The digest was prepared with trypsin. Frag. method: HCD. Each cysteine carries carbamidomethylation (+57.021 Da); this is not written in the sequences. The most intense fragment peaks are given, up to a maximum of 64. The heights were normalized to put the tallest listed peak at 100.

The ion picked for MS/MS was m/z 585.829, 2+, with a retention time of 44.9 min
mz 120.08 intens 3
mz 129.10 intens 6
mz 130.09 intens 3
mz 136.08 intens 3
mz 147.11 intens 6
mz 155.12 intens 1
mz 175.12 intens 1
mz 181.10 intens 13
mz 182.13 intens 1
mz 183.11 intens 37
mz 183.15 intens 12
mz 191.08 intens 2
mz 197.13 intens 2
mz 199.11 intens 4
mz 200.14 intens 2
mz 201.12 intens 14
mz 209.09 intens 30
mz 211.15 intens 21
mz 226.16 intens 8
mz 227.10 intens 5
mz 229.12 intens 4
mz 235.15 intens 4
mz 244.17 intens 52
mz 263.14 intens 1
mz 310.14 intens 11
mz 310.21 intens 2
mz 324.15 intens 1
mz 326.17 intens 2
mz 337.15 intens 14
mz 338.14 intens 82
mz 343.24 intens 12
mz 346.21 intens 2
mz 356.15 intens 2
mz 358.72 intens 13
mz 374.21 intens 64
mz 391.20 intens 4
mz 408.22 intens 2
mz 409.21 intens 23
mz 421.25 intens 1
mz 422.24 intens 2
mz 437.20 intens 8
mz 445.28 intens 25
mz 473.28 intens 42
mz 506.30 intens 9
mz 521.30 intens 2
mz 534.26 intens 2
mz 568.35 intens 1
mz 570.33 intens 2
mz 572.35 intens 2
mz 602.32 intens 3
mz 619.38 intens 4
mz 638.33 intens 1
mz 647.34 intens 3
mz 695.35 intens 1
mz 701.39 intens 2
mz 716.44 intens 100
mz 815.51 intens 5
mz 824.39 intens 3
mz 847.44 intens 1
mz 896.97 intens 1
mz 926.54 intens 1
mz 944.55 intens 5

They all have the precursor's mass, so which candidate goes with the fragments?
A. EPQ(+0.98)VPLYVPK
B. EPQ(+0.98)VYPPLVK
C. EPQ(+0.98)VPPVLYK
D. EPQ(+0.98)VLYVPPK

A: EPQ(+0.98)VPLYVPK. Matching b and y ions: 12 for A, 8 for B, 9 for C and 9 for D.

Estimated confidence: 99%
Marked peaks: 147.11 = y1, 244.17 = y2, 343.24 = y3, 506.30 = y4, 619.38 = y5, 716.44 = y6, 358.72 = y6++, 815.51 = y7, 944.55 = y8, 521.30 = y9++, 227.10 = b2, 356.15 = b3, 129.10 = y1-H2O, 130.09 = y1-NH3, 226.16 = y2-H2O, 209.09 = b2-H2O, 338.14 = b3-H2O, 437.20 = b4-H2O, 534.26 = b5-H2O, 647.34 = b6-H2O, 199.11 = a2, 183.15 = internal PL-CO, 197.13 = internal VP, 201.12 = internal Q(+0.98)V-CO, 211.15 = internal PL, 229.12 = internal Q(+0.98)V, 235.15 = internal YV-CO, 263.14 = internal YV, 310.21 = internal VPL, 326.17 = internal PQ(+0.98)V, 374.21 = internal PLY, 473.28 = internal VPLY, 570.33 = internal PLYVP, 136.08 = immonium Y